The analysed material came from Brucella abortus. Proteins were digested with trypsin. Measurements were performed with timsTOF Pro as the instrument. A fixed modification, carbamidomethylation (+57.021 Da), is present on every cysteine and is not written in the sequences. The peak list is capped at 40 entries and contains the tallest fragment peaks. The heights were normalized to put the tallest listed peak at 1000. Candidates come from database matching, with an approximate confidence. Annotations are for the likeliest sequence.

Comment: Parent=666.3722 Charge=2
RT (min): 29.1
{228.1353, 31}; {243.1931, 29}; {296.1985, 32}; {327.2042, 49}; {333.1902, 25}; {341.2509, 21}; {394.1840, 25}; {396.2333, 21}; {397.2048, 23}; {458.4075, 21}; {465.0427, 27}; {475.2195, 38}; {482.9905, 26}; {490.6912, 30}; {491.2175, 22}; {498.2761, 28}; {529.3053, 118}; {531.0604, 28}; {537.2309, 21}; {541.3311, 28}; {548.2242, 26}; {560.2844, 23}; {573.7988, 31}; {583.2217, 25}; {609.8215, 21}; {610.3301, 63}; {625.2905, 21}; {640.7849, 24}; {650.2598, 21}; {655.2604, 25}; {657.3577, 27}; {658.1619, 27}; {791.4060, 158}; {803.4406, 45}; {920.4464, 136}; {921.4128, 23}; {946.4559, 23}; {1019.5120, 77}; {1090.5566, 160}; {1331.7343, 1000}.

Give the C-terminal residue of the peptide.
Residue: arginine (R).

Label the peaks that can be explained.
y3+ +TGR 333.1902 | y5+ +PV 529.3053 | y7+ +FD 791.4060 | y8+ +E 920.4464 | y9+ +V 1019.5120 | y10+ +A 1090.5566 | y11++ +K 609.8215 | b5+ 541.3311 | b7+ +FD 803.4406 | b3-NH3+ 296.1985 | p-H2O++ 657.3577 | p+ 1331.7343

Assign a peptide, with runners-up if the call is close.
LKAVEFDPVTGR (prob. 0.99)

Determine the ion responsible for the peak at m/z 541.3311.
For m/z 541.3311, the assignment is b5+: the first 5 residues (LKAVE), charge 1+.

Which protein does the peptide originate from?
DNA-directed RNA polymerase subunit beta' (rpoC, Q57CP9), residues 701 to 712.

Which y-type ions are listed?
y3, y5, y7, y8, y9, y10 and y11.

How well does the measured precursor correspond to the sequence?
Error +4.0 ppm vs. calculated m/z 666.3695.